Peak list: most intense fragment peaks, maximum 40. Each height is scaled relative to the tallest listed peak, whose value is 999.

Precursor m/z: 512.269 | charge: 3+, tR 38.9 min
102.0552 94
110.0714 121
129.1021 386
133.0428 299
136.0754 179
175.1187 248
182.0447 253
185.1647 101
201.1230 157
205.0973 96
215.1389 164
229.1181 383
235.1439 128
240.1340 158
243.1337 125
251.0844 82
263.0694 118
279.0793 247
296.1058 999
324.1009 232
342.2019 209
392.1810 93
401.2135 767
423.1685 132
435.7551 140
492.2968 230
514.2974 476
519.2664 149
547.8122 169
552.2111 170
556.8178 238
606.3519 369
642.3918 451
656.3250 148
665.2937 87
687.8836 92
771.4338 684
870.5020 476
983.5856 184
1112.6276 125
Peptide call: C[+57.0215]YVEIVEKLPER
Est. probability: 0.99
Modifications: carbamidomethylation on C1 | Calculated monoisotopic mass: 1533.7861 Da | Cleavages seen: 10 of 11 | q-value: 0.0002 | From protein: Inactive ADP-ribosyltransferase ARH2 (ADPRHL1, Q8NDY3) | Protein positions: 86-97 | Measured neutral mass: 1533.785 Da | Order not fixed by the main ion series: P10-E11
Matched peaks: 102.0552 (imm. E), 133.0428 (a1), 136.0754 (imm. Y), 175.1187 (y1), 201.1230 (internal VE-28), 215.1389 (internal EI-28), 229.1181 (internal VE), 243.1337 (internal EI), 296.1058 (a2), 324.1009 (b2), 342.2019 (internal VEI), 392.1810 (internal YVE), 401.2135 (y3), 423.1685 (b3), 435.7551 (y7^2), 492.2968 (y8^2), 514.2974 (y4), 547.8122 (y9-18^2), 552.2111 (b4), 556.8178 (y9^2), 606.3519 (y10^2), 642.3918 (y5), 665.2937 (b5), 687.8836 (y11^2), 771.4338 (y6), 870.5020 (y7), 983.5856 (y8), 1112.6276 (y9)

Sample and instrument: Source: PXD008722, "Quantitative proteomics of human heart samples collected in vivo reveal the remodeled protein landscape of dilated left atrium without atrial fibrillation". The sample originates from Homo sapiens. Recorded for this sample: material: right atrium biopsy; clinical group: mitral valve regurgitation; fraction: 9. Protease used: trypsin. The spectra come from Q Exactive, and fragmentation was by HCD.